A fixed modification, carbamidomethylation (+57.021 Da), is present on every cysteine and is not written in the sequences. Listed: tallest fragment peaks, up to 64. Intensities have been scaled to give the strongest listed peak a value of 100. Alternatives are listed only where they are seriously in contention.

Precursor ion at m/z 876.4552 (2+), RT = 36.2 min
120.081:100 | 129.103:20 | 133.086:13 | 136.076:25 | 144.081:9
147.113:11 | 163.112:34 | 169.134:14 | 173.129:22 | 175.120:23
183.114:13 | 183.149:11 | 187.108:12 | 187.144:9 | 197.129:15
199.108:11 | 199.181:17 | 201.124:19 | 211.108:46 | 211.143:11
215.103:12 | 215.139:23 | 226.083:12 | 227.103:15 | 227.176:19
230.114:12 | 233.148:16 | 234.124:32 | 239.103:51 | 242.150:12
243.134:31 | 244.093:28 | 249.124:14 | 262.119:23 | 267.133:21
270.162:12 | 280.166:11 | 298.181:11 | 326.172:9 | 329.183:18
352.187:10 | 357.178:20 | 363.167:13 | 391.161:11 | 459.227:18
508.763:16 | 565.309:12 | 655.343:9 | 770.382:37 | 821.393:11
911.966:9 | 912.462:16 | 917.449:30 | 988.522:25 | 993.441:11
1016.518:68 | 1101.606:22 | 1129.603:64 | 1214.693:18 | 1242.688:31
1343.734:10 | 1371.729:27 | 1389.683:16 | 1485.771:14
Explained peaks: 267.133: y2 | 770.382: b7 | 917.449: b8 | 459.227: b8++ | 1016.518: b9 | 508.763: b9++ | 1129.603: b10 | 565.309: b10++ | 1242.688: b11 | 1371.729: b12 | 1485.771: b13 | 249.124: y2-H2O | 363.167: y3-H2O | 988.522: a9 | 1101.606: a10 | 1214.693: a11 | 1343.734: a12 | 357.178: int. LEN | 391.161: int. QDF | 120.081: immonium F
Candidates:
1. DRVGVQDFVLLENFT (confidence 99%)
Molecular formula: C79H122N20O25
Matched intensity: 43%
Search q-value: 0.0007
Taxon: Homo sapiens
Neutral mass: 1750.896 Da
Cleavage: one end was not made by the enzyme

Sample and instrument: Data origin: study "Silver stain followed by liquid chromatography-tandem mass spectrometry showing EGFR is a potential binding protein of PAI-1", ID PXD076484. Sample organism: Homo sapiens. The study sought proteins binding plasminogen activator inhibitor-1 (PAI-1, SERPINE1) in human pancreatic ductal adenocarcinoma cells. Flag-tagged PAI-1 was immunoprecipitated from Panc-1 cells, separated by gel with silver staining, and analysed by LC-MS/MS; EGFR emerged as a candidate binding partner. Experimental condition: strain: Panc-1; material: pancreatic ductal adenocarcinoma cells; treatment: pull-down with bait Flag-PAI-1; extract: anti-Flag immunoprecipitate. The peptides come from proteins digested with trypsin. Acquired on Q Exactive Plus with HCD.